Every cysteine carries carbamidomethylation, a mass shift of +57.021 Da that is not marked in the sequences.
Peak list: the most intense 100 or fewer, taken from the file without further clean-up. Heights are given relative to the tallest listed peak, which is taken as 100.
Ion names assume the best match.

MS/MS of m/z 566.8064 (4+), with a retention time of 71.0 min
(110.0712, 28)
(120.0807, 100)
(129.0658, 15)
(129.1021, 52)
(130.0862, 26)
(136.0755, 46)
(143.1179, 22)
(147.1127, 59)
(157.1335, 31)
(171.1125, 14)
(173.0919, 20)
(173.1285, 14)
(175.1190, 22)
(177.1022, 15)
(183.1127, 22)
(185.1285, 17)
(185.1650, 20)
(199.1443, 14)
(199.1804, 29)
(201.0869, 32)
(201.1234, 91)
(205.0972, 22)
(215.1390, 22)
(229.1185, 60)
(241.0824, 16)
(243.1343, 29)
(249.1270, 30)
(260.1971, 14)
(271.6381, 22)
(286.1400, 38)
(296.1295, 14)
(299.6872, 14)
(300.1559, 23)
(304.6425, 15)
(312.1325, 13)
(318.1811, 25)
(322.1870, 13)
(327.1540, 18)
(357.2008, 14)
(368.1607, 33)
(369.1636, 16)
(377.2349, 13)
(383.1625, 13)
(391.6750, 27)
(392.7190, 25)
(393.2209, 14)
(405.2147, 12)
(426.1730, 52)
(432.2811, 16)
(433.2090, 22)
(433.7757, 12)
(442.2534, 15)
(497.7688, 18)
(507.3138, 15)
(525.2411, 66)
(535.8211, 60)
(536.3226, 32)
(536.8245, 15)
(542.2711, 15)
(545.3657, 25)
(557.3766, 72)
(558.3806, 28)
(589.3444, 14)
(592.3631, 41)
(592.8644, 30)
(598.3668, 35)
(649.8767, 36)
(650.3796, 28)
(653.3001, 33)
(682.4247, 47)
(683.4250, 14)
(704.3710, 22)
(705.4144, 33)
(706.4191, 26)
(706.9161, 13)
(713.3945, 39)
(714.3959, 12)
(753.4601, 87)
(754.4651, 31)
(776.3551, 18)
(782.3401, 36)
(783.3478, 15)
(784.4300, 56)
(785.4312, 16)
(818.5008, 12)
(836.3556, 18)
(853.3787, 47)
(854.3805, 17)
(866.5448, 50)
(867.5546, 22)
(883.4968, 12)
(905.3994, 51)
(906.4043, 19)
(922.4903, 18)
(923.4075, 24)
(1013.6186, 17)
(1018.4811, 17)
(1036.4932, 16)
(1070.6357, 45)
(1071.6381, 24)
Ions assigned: y1 +K at 147.1127, y2 +I at 260.1971, y4 +AT at 432.2811, y5 +L at 545.3657, y6 +H at 682.4247, y7 +A at 753.4601, y7^2 at 377.2349, y8 +I at 866.5448, y8^2 at 433.7757, y9 +F at 1013.6186, y9^2 at 507.3138, y10 +G at 1070.6357, y10^2 at 535.8211, y11^2 +L at 592.3631, y12^2 +D at 649.8767, b3 +SSH at 312.1325, b4 +N at 426.1730, b5 +V at 525.2411, b6 +Q at 653.3001, b6^2 at 327.1540, b7 +E at 782.3401, b7^2 at 391.6750, b8 +A at 853.3787, y1-18 at 129.1021, y1-17 at 130.0862, b7-17^2 at 383.1625, b8-17 at 836.3556, int DLG at 286.1400, int ALD at 300.1559, int LGF at 318.1811, int IAH at 322.1870, int DLGF at 433.2090, imm H at 110.0712, imm F at 120.0807, y10^2 iso1 at 536.3226, y10^2 iso2 at 536.8245, y11^2 iso1 at 592.8644, y12^2 iso1 at 650.3796, y6 iso1 at 683.4250, y7 iso1 at 754.4651, b7 iso1 at 783.3478, b8 iso1 at 854.3805, y8 iso1 at 867.5546, y10 iso1 at 1071.6381
Top hit: SSHNVQEALDLGFIAHLATIK
Match probability: 99%
Formula: C101H162N28O31; Mass error: +0.2 ppm; Intensity explained: 51%; Cleavages seen: 17 of 20; Specificity: one end was not made by the enzyme; Residues the ladder does not order: S1-H3, A18-T19

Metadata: The digest was prepared with trypsin. The peptide ions were fragmented by HCD; the mass spectrometer was Orbitrap Exploris 480.